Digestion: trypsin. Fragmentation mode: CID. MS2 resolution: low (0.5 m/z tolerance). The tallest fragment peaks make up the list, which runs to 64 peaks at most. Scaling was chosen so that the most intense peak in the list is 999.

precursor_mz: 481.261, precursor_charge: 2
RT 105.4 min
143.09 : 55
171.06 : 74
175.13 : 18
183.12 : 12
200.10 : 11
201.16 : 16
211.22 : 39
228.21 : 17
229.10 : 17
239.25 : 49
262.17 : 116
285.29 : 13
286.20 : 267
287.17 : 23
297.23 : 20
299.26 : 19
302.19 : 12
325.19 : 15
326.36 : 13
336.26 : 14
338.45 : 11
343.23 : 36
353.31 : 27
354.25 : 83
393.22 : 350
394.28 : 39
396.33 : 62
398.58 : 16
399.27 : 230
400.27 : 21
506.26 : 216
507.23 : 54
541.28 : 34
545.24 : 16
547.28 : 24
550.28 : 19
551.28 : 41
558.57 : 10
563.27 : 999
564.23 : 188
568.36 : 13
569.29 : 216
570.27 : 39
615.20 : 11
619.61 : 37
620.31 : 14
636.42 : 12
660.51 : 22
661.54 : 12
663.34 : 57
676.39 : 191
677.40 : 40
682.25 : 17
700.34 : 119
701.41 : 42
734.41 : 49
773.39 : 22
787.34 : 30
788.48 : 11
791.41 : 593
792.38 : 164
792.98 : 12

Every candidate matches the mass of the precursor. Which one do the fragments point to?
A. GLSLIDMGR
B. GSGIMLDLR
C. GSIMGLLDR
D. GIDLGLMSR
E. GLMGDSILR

GIDLGLMSR (D). Matches (b and y ions) = 6 for A, 2 for B, 3 for C, 15 for D and 7 for E.

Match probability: 0.99
Assignments:
262.17  y2
393.22  y3
506.26  y4
563.27  y5
676.39  y6
791.41  y7
396.33  y7^2
171.06  b2
286.20  b3
399.27  b4
569.29  b6
700.34  b7
787.34  b8
773.39  y7-H2O
551.28  b6-H2O
143.09  a2
394.28  y3 iso1
400.27  b4 iso1
507.23  y4 iso1
564.23  y5 iso1
570.27  b6 iso1
677.40  y6 iso1
701.41  b7 iso1
788.48  b8 iso1
792.38  y7 iso1